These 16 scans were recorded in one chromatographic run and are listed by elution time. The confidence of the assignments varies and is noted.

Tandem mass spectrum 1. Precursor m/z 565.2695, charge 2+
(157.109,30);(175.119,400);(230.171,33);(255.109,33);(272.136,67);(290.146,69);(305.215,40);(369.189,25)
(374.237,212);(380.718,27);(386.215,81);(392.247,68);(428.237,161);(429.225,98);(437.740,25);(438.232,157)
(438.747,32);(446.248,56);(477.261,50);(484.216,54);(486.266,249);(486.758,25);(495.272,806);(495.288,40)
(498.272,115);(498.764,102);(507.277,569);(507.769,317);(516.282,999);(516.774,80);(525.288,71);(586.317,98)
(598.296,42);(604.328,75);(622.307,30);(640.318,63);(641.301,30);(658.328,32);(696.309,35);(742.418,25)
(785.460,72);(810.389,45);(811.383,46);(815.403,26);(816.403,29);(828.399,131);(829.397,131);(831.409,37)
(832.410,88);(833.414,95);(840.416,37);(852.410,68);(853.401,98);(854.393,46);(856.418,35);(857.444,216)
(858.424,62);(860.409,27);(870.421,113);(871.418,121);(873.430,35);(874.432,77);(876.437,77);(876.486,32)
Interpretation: unidentified
Neutral mass: 1128.524 Da

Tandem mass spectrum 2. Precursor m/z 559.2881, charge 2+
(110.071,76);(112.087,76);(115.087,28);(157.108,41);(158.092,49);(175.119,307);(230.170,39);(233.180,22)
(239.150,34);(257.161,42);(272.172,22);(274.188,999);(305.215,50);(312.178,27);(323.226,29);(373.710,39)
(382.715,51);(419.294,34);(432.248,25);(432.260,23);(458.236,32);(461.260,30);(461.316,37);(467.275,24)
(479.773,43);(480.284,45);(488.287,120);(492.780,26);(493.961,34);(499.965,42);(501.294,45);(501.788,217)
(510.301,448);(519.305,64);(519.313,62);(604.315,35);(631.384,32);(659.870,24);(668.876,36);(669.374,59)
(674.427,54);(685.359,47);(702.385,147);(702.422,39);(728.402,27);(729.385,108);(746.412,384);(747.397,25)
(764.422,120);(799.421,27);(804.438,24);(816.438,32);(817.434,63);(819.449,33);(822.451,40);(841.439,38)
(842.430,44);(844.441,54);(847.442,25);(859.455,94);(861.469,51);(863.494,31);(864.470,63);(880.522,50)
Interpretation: no confident match
Neutral mass: 1116.562 Da

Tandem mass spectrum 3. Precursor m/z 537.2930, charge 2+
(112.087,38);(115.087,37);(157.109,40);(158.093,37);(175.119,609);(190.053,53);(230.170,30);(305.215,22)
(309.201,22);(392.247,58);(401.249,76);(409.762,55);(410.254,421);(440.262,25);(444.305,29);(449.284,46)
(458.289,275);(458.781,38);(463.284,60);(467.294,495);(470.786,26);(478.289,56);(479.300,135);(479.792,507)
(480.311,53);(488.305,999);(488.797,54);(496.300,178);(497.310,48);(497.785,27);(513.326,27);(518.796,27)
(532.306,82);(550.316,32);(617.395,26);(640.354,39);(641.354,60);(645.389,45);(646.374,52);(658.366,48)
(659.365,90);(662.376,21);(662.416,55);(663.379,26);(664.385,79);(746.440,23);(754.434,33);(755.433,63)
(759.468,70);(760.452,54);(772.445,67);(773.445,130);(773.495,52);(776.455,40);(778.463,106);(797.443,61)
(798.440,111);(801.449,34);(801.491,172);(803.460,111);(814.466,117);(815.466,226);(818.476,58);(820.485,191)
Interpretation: unassigned
Neutral mass: 1072.571 Da

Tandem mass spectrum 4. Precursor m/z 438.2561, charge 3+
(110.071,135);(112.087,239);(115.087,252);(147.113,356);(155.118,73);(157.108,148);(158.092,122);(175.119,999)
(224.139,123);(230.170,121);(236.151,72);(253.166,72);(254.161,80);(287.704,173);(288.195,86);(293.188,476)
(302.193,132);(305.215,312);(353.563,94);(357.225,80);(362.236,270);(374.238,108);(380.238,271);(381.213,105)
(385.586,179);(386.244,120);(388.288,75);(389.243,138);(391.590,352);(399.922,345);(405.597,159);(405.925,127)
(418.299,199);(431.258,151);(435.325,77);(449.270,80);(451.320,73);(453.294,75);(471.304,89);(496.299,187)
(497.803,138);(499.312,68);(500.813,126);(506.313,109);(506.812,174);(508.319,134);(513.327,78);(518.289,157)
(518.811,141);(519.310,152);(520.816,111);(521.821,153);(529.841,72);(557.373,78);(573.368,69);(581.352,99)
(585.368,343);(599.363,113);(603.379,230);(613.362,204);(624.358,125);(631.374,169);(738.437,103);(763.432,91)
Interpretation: (tmtpro)-LRAGT(ph)RVR
Probability: 85%
Could also be: another sequence or form, 15%
Molecular formula: C46[13C]7H99N18[15N]2O16P; Theoretical neutral mass: 1311.7461 Da; Explained intensity: 25%; Neutral mass: 1311.746 Da
Annotated peaks:
* 112.087 = R-NH3 immonium
* 157.108 = y(1)-H2O
* 158.092 = y(1)-NH3
* 175.119 = y(1)
* 287.704 = b(2)++
* 305.215 = cleaved tag
* 405.597 = precursor-H3PO4+++
* 418.299 = b(1)
* 471.304 = b(6)-H3PO4++
* 513.327 = y(4)-H3PO4
* 557.373 = b(2)-NH3

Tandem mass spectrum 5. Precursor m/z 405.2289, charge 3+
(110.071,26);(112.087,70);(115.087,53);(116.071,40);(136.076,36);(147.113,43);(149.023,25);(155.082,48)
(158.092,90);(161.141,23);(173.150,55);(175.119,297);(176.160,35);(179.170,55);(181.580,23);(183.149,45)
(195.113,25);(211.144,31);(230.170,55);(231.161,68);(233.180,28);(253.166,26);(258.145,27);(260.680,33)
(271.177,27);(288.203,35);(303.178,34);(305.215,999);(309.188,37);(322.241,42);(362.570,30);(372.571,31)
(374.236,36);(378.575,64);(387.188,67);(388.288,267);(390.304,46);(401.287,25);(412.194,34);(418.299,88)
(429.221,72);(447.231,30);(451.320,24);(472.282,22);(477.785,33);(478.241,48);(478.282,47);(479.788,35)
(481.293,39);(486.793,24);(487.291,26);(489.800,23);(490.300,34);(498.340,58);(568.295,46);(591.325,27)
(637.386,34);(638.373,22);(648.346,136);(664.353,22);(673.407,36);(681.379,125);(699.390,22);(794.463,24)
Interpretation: not identified
Neutral mass: 1212.665 Da

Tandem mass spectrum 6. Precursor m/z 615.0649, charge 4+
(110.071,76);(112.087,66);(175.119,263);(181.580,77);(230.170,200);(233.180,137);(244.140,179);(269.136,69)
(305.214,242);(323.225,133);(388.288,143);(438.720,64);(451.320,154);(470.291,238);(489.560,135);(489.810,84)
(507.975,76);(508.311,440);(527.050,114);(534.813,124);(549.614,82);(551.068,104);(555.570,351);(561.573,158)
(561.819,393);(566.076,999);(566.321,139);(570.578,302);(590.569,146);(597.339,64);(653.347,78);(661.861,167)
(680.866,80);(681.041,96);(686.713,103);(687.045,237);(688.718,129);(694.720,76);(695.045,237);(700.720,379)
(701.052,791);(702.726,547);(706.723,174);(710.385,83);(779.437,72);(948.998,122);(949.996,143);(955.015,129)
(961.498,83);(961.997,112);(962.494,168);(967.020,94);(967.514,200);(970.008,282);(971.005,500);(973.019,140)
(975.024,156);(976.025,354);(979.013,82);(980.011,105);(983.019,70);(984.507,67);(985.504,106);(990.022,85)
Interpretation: no confident match
Neutral mass: 2456.230 Da

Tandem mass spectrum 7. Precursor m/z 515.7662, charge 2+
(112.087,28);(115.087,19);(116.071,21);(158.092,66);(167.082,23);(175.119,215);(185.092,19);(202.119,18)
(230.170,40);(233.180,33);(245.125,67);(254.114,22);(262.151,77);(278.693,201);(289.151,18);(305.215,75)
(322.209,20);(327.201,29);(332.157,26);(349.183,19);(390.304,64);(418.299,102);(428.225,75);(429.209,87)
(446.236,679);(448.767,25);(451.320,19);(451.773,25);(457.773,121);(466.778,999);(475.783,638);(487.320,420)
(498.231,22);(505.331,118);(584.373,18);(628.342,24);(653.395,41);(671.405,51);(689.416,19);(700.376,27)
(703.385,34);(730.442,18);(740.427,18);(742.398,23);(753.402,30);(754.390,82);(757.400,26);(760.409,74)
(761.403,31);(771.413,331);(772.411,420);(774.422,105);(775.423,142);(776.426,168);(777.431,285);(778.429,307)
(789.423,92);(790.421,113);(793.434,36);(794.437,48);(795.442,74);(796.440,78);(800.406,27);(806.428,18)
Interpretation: unknown
Neutral mass: 1029.518 Da

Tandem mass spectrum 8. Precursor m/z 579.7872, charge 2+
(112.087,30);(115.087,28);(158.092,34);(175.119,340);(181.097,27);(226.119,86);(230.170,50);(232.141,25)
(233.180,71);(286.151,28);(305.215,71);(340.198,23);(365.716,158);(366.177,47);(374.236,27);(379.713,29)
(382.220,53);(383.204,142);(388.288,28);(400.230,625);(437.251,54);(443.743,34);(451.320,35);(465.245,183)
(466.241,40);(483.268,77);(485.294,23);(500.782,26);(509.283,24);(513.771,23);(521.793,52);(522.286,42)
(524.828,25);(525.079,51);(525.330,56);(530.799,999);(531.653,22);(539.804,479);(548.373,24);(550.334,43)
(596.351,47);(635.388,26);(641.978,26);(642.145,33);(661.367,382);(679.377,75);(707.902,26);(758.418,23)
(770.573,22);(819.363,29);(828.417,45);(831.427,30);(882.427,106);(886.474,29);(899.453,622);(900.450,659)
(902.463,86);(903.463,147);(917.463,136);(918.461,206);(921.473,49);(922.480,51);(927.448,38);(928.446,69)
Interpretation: unidentified
Neutral mass: 1157.560 Da

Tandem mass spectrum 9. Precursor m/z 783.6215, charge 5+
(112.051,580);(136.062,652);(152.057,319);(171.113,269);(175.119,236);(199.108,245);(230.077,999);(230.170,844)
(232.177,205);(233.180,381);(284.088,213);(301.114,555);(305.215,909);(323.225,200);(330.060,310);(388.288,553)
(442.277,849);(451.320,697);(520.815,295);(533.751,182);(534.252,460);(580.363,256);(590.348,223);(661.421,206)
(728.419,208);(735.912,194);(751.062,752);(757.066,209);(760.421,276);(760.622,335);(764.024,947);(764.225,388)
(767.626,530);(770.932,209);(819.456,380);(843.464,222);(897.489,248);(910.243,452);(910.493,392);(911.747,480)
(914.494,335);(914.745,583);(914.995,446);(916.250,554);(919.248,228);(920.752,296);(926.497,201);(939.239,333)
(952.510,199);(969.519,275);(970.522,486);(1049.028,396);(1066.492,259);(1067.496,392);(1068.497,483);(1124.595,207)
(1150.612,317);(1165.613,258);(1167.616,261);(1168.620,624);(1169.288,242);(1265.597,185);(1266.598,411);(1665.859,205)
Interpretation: unassigned
Neutral mass: 3913.071 Da

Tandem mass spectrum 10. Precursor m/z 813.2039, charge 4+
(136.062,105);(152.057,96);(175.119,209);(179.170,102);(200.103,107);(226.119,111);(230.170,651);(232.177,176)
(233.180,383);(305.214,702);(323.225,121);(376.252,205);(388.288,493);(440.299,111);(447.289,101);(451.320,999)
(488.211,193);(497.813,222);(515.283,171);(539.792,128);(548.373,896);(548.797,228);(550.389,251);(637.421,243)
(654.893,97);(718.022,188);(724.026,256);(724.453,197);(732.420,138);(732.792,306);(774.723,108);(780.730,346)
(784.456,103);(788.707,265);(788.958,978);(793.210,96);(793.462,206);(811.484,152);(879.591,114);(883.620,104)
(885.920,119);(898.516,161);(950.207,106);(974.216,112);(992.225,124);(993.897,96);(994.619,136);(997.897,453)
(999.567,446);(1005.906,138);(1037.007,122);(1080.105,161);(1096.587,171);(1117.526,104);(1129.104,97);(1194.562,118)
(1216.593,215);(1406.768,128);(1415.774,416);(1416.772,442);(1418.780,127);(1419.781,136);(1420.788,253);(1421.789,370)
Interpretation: unassigned
Neutral mass: 3248.786 Da

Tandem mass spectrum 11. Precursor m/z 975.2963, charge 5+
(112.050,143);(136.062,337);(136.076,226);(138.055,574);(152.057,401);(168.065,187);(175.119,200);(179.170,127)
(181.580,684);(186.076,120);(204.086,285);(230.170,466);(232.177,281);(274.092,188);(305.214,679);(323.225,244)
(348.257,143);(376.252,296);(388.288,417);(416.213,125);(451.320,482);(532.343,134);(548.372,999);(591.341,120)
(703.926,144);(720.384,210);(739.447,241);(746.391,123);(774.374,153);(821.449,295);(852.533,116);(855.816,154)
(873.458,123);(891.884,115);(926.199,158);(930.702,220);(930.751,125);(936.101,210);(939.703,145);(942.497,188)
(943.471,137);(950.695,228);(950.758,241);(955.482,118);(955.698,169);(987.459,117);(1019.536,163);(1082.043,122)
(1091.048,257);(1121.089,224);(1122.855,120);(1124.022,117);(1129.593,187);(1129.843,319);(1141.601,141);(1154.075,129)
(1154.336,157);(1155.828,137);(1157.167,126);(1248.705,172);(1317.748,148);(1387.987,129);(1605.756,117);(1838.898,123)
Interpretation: not identified
Neutral mass: 4871.445 Da

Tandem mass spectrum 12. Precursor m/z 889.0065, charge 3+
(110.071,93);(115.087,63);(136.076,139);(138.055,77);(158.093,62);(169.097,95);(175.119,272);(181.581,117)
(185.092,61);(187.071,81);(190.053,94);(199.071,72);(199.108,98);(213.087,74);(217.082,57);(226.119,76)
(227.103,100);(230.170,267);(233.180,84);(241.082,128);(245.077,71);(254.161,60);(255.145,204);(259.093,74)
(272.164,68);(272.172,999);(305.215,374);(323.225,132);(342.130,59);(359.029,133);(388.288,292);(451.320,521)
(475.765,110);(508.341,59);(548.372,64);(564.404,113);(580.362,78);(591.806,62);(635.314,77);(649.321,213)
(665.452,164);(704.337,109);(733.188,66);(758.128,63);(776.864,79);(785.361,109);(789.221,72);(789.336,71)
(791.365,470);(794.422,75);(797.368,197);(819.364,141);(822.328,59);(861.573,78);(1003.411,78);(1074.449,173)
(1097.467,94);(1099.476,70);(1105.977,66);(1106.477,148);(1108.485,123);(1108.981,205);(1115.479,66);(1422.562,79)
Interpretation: unknown
Neutral mass: 2663.998 Da

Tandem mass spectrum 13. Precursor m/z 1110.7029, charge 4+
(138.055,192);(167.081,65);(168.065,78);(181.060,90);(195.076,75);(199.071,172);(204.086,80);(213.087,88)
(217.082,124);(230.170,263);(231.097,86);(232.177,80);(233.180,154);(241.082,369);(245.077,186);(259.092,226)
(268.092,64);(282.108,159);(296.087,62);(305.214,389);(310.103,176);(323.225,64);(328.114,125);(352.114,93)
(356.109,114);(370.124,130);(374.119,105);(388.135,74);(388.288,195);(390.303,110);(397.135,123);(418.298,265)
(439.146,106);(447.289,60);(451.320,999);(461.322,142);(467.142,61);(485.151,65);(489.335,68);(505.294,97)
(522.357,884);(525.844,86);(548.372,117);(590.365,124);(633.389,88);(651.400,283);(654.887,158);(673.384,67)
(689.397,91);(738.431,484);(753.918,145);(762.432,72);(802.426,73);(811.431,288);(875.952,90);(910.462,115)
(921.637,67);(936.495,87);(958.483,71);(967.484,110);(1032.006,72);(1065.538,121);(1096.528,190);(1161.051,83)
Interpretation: none found
Neutral mass: 4438.782 Da

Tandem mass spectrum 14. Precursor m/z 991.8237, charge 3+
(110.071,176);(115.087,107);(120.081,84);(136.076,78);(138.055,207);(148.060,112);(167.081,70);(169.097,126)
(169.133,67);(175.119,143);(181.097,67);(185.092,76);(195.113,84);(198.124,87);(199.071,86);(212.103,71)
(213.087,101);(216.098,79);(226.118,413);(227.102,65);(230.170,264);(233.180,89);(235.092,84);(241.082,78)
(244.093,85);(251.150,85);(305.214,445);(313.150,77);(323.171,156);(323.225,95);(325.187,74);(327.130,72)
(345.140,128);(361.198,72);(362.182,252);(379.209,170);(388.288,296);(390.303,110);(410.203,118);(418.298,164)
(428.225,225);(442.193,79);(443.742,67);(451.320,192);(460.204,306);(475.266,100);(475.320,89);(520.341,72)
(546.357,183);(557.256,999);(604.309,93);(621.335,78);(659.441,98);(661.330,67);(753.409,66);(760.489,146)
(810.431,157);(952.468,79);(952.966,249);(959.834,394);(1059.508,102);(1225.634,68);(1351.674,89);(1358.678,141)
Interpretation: no peptide assigned
Neutral mass: 2972.449 Da

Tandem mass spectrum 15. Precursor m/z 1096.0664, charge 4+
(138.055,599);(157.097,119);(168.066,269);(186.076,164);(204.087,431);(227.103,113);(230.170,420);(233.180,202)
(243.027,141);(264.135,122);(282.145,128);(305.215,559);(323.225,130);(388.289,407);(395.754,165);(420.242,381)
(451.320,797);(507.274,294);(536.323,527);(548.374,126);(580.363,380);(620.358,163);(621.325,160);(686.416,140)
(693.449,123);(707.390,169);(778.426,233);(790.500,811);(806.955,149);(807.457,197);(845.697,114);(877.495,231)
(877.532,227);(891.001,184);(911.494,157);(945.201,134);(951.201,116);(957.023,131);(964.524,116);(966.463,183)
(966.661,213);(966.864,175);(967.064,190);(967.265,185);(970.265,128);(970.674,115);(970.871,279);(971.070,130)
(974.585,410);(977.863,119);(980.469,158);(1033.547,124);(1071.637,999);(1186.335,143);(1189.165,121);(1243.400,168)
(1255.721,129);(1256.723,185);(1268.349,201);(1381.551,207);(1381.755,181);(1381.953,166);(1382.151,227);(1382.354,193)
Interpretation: not identified
Neutral mass: 4380.236 Da

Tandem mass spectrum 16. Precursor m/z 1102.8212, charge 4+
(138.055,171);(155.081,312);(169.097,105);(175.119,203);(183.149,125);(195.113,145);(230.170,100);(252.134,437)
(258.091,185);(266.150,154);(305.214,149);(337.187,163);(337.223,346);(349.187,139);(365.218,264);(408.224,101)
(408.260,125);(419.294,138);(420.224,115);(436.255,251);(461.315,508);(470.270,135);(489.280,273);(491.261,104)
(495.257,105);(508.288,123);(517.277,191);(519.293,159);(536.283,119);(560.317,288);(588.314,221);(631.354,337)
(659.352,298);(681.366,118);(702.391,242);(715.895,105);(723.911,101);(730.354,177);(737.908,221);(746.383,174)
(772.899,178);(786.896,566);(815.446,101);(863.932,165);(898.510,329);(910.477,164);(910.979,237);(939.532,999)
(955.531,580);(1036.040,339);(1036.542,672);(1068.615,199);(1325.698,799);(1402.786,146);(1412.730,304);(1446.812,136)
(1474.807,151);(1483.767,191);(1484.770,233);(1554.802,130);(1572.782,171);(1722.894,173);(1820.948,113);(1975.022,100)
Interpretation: unidentified
Neutral mass: 4407.256 Da

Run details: The sample was sourced from Homo sapiens. The sample: material: cortical organoids. Proteolytic enzyme: trypsin. The mass spectrometer used was Orbitrap Fusion Lumos, with HCD as the fragmentation method.